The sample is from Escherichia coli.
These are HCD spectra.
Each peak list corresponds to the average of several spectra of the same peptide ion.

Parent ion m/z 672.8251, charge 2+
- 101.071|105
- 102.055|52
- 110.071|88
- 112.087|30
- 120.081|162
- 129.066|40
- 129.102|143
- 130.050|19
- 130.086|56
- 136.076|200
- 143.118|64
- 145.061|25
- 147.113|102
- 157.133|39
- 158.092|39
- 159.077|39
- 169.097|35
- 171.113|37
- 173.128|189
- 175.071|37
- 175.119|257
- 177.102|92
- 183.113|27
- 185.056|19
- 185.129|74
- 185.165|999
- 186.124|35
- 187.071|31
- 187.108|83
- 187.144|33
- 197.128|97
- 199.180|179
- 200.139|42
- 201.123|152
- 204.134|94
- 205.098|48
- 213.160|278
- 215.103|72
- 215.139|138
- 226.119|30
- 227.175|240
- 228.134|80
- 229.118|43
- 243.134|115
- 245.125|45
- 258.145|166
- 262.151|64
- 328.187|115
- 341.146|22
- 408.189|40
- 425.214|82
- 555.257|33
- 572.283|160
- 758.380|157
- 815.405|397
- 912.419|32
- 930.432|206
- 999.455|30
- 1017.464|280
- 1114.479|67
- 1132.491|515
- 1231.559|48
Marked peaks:
* 112.087 = imm. R-NH3
* 120.081 = imm. F
* 136.076 = imm. Y
* 145.061 = int. GS
* 158.092 = y1-NH3
* 169.097 = int. SV-H2O
* 175.119 = y1
* 185.165 = a2
* 187.108 = int. SV
* 213.160 = b2
* 215.103 = int. VD
* 245.125 = y2-NH3
* 262.151 = y2
* 328.187 = b3
* 408.189 = y3-NH3
* 425.214 = y3
* 555.257 = y4-NH3
* 572.283 = y4
* 758.380 = y6
* 815.405 = y7
* 912.419 = y8-H2O
* 930.432 = y8
* 999.455 = y9-H2O
* 1017.464 = y9
* 1114.479 = y10-H2O
* 1132.491 = y10
* 1231.559 = y11
Sequences that fit:
- LVDSN(+0.98)GSVFYSR	very high, 99%
Molecular formula: C59H89N15O21; Theoretical neutral mass: 1343.6357 Da; Explained intensity: 62%; Bond coverage: 10 of 11; Protein match: Flagellar hook protein FlgE (flgE, P75937); Protein positions: 85-96; Organism: Escherichia coli; Stretches of unproven order: S7-V8